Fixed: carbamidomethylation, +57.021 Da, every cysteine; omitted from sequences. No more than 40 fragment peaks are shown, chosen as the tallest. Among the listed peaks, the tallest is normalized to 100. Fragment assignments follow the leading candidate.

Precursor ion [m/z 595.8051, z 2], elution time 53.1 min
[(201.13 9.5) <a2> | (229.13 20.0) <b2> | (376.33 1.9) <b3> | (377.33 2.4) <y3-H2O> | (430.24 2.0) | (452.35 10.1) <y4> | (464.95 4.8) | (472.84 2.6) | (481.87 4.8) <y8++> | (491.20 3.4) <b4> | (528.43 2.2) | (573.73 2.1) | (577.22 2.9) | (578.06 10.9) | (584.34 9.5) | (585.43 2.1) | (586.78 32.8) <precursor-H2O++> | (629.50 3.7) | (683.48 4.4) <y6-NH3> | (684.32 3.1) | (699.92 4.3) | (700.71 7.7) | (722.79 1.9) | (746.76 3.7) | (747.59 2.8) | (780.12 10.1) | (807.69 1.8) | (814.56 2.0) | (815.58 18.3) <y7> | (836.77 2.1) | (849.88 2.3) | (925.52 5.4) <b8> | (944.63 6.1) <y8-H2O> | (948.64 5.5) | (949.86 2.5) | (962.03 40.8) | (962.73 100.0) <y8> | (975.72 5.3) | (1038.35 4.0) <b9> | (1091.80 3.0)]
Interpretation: VEFDTFGELK[Label:13C(6)]
P(correct): 0.99
Formula: C49[13C]6H81N11O18
Precursor mass error: -0.5 ppm
Intensity explained: 61%
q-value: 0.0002
Species: Mus musculus
Observed mass: 1189.596 Da
Residues the ladder does not order: V1-E2, T5-F6, G7-E8

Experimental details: Biological source: Mus musculus. Sample conditions: strain: TtT/GF; material: cultured cells; silac mix: vehicle (light) and TGFβ (heavy); fraction: fraction 2. The sample was digested using trypsin. The instrument used was LTQ Orbitrap. Fragments were measured at unit resolution, so match them within 0.5 m/z.